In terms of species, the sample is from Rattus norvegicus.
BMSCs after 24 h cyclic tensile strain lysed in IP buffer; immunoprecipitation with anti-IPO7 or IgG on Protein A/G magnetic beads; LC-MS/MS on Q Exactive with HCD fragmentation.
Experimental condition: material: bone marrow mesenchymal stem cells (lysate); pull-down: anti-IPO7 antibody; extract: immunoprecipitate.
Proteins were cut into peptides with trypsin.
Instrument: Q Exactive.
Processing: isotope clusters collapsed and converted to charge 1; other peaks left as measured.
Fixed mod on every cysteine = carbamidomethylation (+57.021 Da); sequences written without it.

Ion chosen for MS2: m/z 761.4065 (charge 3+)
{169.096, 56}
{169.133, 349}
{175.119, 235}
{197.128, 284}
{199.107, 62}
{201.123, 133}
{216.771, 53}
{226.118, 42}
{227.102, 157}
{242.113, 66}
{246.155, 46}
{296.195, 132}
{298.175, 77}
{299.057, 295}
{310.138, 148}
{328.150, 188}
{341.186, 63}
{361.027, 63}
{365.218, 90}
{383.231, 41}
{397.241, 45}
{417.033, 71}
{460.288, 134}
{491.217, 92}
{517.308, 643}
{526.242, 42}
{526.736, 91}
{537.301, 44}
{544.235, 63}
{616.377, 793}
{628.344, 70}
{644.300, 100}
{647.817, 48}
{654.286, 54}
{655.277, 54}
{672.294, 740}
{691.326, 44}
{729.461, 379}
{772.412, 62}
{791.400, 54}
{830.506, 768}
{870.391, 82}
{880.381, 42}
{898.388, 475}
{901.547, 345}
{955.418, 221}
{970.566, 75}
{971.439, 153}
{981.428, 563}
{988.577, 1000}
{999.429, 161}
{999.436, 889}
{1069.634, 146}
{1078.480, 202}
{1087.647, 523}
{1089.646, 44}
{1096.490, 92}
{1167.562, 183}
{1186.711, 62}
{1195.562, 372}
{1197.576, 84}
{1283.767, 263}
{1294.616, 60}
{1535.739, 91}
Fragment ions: y1 175.12, y2 246.16, y4 460.29, y5 517.31, y6 616.38, y7 729.46, y8 830.51, y9 901.55, y10 988.58, y11 1087.65, y12 1186.71, y13 1283.77, b4 544.24, b6 672.29, b8 898.39, b9 999.44, b10 1096.49, b11 1195.56, b12 1294.62, b12^2+ 647.82, b13^2+ 691.33, y10-H2O 970.57, y11-H2O 1069.63, b6-H2O 654.29, b8-H2O 880.38, b9-H2O 981.43, b9-H2O^2+ 491.22, b10-H2O 1078.48, b15-H2O 1535.74, a6 644.30, a8 870.39, a9 971.44, a11 1167.56, int AP 169.10, int PV-CO 169.13, int PV 197.13, int TP 199.11, int GAP 226.12, int PE 227.10, int PVV 296.20, int TPV 298.18, int PET-H2O 310.14, int PET 328.15, int PVVS 383.23, int TPVV 397.24
Potential peptides:
1. EREEGAPETPVVSATIVGTLAR | 99%
Precursor mass error: +2.7 ppm
Bonds covered: 15 of 21
Measured neutral mass: 2281.198 Da